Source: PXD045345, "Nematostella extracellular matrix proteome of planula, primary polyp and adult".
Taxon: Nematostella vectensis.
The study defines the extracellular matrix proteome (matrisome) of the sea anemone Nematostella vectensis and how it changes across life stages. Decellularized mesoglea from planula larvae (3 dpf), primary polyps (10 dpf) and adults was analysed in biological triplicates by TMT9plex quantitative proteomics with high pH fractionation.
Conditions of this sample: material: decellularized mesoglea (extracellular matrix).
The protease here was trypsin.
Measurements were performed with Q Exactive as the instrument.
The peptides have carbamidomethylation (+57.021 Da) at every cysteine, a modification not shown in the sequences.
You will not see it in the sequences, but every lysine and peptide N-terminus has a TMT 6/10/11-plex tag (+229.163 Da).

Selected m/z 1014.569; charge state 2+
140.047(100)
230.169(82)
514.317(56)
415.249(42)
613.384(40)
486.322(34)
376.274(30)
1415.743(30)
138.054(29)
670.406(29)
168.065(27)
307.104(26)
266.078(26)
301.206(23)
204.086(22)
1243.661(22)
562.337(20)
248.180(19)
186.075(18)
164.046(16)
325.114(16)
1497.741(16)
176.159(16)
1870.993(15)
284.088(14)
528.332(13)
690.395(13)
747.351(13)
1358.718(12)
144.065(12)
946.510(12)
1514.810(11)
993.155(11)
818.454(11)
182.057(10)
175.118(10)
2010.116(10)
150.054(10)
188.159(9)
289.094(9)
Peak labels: 376.27 y1; 562.34 y3; 690.40 y4; 818.45 y5; 946.51 y6; 1358.72 y9; 1415.74 y10; 1514.81 y11; 301.21 b1; 415.25 b2; 514.32 b3; 613.38 b4; 670.41 b5; 486.32 a3; 230.17 cleaved tag
Best candidate: ANVVGP(+15.99)WIQQQGEK - 35%; ANVVGPW(+15.99)IQQQGEK - 35%; another sequence or form - 30%